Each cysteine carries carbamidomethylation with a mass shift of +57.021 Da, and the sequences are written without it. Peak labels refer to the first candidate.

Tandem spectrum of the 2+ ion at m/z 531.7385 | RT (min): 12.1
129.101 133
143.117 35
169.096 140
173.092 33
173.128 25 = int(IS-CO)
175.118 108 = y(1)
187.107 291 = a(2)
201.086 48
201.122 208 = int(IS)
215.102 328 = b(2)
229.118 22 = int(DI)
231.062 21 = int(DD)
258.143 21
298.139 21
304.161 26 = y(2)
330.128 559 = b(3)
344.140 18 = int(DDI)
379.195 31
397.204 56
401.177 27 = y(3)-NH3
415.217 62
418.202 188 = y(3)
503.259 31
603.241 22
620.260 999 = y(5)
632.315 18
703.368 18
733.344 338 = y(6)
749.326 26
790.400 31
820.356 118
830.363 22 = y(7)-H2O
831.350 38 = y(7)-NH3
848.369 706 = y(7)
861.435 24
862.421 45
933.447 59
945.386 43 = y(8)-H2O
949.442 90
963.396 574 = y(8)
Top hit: VDDISDNER (confidence 0.99)
Modified residues: none | Monoisotopic mass: 1061.4625 Da | Precursor mass error: -0.1 ppm | Backbone bonds with an ion: 7 of 8 | Organism: Caenorhabditis elegans | Observed mass: 1061.462 Da | Residues whose order the peaks leave open: S5-D6

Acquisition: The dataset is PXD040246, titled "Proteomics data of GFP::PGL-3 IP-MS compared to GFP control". The sample derives from Caenorhabditis elegans. Sample conditions: material: embryos; treatment: heat stress (26 °C); extract: GFP-Trap immunoprecipitation. The proteins had been digested by trypsin. Instrument: Orbitrap Exploris 480, HCD.